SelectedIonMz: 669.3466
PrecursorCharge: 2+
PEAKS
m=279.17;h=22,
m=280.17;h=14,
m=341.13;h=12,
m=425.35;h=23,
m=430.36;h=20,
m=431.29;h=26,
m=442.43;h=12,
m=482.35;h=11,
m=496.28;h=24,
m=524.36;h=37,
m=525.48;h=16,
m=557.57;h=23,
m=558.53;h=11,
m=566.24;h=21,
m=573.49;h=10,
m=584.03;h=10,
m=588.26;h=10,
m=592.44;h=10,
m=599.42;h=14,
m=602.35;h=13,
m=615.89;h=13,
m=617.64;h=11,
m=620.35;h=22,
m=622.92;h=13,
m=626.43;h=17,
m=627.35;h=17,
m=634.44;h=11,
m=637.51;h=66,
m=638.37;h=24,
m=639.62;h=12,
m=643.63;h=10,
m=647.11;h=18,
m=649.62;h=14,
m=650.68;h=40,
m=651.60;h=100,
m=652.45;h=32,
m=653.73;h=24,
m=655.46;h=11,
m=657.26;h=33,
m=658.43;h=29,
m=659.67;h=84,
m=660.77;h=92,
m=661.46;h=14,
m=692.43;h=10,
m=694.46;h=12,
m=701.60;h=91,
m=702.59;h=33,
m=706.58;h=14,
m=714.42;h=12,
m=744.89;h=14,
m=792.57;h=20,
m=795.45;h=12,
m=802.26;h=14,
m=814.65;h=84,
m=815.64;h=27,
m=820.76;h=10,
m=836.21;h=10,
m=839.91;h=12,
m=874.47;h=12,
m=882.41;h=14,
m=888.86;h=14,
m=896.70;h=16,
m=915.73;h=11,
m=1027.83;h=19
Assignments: 425.35 -> b3, 442.43 -> y4, 524.36 -> b4, 525.48 -> b4 13C, 557.57 -> y5, 558.53 -> y5 13C, 620.35 -> b5-NH3, 637.51 -> b5, 638.37 -> b5 13C, 660.77 -> prec-H2O^2, 694.46 -> b6, 701.60 -> y7, 702.59 -> y7 13C, 814.65 -> y8, 815.64 -> y8 13C, 896.70 -> b8 or y9-NH3, 1027.83 -> y10
Peptide candidates:
1) YFNVIGSDPLGR | 0.99
Mods: none
Theoretical neutral mass: 1336.6776 Da
Share of listed intensity explained: 40%
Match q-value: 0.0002
Residues the ladder does not order: Y1-F2, P9-R12

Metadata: The sample was obtained from Selaginella moellendorffii. Conditions of this sample: run type: fraction series; material: green tissue; extract: native protein extract, size exclusion chromatography; fraction: SEC fraction 03. The proteins had been digested by trypsin. Which instrument? Orbitrap Fusion Lumos. Low-resolution MS/MS; allow 0.5 m/z on fragment masses.